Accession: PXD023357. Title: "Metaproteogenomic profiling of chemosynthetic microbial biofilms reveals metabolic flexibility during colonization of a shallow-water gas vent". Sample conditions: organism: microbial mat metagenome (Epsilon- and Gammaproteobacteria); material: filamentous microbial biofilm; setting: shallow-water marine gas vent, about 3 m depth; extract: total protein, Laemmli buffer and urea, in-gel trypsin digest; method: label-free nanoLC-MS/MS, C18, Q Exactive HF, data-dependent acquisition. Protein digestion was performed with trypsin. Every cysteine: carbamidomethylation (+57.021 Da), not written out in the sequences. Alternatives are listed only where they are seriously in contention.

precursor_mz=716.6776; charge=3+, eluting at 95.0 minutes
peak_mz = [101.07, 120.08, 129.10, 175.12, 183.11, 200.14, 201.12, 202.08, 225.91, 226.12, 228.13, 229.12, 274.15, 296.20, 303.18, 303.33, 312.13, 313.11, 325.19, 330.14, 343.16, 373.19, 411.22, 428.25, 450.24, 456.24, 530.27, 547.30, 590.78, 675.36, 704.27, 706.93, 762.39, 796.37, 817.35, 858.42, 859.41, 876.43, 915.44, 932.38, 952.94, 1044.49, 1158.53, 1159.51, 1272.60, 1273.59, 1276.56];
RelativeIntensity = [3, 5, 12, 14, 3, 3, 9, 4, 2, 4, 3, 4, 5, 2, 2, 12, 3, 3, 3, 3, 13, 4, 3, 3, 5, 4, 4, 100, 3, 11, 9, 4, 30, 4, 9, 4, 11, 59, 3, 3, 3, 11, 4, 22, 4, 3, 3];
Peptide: GGLDLTKDDEN[Deamidated]INSQPFQR, probability 95%
Elemental formula: C90H142N26O35 | Precursor error: -1.0 ppm | Precursor neutral mass: 2147.011 Da | Stretches of unproven order: G1-L3, K7-D9
Explained peaks: 101.07 Imm-Q | 120.08 Imm-F | 175.12 y1 | 200.14 a3 | 201.12 LD-CO internal | 202.08 NS internal | 226.12 QP internal | 228.13 b3 | 229.12 LD internal | 274.15 y4(2+) | 303.18 y2 | 312.13 NSQ-H2O internal | 330.14 NSQ internal | 343.16 b4 | 373.19 y6-NH3(2+) | 428.25 a5 | 450.24 y3 | 456.24 b5 | 530.27 y4-NH3 | 547.30 y4 | 675.36 y5 | 762.39 y6 | 796.37 y13(2+) | 858.42 y7-H2O | 859.41 y7-NH3 | 876.43 y7 | 915.44 b9 | 1044.49 b10 | 1159.51 b11 | 1272.60 b12